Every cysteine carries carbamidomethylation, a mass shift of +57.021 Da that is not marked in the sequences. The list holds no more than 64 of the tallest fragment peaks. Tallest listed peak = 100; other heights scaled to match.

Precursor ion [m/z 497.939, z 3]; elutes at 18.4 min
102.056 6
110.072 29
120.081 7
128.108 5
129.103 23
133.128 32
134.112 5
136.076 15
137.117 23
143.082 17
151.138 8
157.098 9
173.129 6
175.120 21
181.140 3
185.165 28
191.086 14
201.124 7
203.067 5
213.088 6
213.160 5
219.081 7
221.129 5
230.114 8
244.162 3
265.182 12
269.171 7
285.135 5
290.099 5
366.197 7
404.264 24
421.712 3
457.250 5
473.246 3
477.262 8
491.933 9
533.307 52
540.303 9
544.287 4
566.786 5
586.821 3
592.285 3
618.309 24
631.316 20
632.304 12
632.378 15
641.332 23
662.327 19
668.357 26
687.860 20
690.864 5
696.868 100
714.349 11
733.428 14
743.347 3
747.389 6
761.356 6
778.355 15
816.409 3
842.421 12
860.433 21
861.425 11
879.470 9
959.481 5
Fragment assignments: 696.868 y12++, 533.307 y4+, 668.357 y11++, 404.264 y3+, 129.103 a2+, 860.433 b8+, 175.120 y1+, 687.860 y12-H2O++, 662.327 b6+, 632.378 y5+, 136.076 immonium Y, 733.428 y6+, 842.421 b8-H2O+, 491.933 parent-H2O+++, 157.098 b2+, 201.124 int TV, 173.129 int TV-CO, 102.056 immonium E, 586.821 y10++, 421.712 b8-H2O++
Best candidate: VGYREGPTVETKR
Reliability: 0.99
Close rivals: none close
Mods: none
Chemical formula: C64H106N20O21
Theoretical neutral mass: 1490.7841 Da
Cleavages seen: 9 of 12
From protein: Uncharacterized protein KIAA1143 (KIAA1143, Q96AT1)
Position in protein: 25-37
Protein's organism: Homo sapiens
Precursor neutral mass: 1490.795 Da
Order not shown by the fragments: R4-G6, T11-K12

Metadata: The sample originates from Homo sapiens. The sample: extract: whole proteome; method: triplex SILAC (light/medium/heavy), basic reversed-phase fractionation, Q Exactive; silac mix: light DMSO, medium lenalidomide 1 uM, heavy lenalidomide 10 uM; fraction: 14. Digest: trypsin. Fragmentation mode: HCD.